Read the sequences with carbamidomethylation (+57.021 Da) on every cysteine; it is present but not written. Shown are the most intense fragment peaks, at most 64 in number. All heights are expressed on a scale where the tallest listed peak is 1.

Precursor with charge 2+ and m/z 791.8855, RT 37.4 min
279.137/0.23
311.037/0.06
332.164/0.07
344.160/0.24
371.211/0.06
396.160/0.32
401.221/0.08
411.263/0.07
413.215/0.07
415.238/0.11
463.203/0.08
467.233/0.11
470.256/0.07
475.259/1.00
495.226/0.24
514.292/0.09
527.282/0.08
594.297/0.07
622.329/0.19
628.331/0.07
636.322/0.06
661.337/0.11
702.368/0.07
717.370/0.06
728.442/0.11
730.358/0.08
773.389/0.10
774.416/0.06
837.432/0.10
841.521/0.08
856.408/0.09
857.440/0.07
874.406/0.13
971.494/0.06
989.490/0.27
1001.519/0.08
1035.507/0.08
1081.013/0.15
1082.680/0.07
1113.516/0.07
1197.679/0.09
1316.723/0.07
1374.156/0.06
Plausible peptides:
1. TMYVVPYAMGPIGSP [85%]
Explained intensity: 27% | Cleavages seen: 5 of 14 | Organism: Myxococcus xanthus | Peptide ends: one end was not made by the enzyme
Peak annotations:
279.137/0.23 ?
311.037/0.06 ?
332.164/0.07 ?
344.160/0.24 ?
371.211/0.06 ?
396.160/0.32 b3
401.221/0.08 ?
411.263/0.07 ?
413.215/0.07 ?
415.238/0.11 ?
463.203/0.08 int. PYAM
467.233/0.11 a4
470.256/0.07 y5
475.259/1.00 ?
495.226/0.24 b4
514.292/0.09 ?
527.282/0.08 y6
594.297/0.07 b5
622.329/0.19 ?
628.331/0.07 ?
636.322/0.06 ?
661.337/0.11 ?
702.368/0.07 ?
717.370/0.06 ?
728.442/0.11 ?
730.358/0.08 ?
773.389/0.10 ?
774.416/0.06 ?
837.432/0.10 ?
841.521/0.08 ?
856.408/0.09 ?
857.440/0.07 ?
874.406/0.13 y9-18
971.494/0.06 ?
989.490/0.27 y10
1001.519/0.08 ?
1035.507/0.08 ?
1081.013/0.15 ?
1082.680/0.07 ?
1113.516/0.07 b10
1197.679/0.09 ?
1316.723/0.07 ?
1374.156/0.06 ?

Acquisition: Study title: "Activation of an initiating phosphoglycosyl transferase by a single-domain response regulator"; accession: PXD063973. Sample organism: Myxococcus xanthus DK 1622. The study asks how the phosphorylated single-domain response regulator EpsW activates exopolysaccharide biosynthesis in Myxococcus xanthus. It compares whole-cell proteomes of an epsW deletion mutant and wild type, and uses MiniTurbo proximity labelling (mTurbo-EpsW versus an sfGFP-mTurbo control) in wild type, difE and difD difG mutant backgrounds to find EpsW interaction partners. The sample: strain: DK1622 background; material: cells. The digest was prepared with trypsin. MS2 spectra: HCD, acquired on Orbitrap Exploris 480.